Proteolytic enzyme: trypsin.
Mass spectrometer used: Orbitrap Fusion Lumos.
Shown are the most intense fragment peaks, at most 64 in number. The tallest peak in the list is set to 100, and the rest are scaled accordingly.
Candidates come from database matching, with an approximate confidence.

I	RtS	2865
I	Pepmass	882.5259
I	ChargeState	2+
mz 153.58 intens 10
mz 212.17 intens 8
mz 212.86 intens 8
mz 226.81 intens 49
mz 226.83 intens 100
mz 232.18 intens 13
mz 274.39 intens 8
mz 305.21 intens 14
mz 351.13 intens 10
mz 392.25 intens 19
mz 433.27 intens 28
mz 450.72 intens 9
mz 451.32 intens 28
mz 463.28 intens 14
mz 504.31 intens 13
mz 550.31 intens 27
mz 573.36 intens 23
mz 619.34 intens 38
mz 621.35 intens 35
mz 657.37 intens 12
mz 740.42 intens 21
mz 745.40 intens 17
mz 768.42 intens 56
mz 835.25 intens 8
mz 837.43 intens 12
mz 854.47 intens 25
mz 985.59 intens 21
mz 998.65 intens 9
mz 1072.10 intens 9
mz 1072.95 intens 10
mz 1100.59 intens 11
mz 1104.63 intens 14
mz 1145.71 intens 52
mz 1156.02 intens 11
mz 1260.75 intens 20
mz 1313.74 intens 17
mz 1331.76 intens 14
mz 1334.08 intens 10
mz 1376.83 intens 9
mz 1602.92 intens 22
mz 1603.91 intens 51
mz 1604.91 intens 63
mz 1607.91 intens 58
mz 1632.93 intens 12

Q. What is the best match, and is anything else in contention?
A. [+304.2071]-QAN[+0.9840]FK[+304.2071]DK[+304.2071] [99%]

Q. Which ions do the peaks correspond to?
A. 305.21 = cleaved tag, 433.27 = b1, 451.32 = y1, 504.31 = b2, 573.36 = y4++, 619.34 = b3, 657.37 = b6++, 998.65 = y3, 1145.71 = y4, 1260.75 = y5, 1313.74 = b6, 1331.76 = y6